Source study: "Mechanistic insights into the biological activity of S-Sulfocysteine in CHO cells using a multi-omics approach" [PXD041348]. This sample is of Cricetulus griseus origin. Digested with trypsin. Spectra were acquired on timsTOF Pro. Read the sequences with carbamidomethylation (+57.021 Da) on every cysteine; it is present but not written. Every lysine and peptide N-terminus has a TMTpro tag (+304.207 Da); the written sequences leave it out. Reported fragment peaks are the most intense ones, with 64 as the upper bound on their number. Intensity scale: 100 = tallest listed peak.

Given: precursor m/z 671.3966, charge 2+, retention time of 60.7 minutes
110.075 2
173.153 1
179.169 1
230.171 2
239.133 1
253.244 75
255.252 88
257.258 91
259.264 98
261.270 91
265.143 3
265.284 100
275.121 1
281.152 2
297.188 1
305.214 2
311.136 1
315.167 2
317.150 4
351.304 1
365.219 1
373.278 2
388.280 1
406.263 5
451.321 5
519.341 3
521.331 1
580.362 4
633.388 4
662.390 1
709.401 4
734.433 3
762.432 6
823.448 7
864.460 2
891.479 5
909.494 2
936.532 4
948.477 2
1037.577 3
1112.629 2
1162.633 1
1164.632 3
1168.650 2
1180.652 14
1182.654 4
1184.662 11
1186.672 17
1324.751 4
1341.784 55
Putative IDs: unknown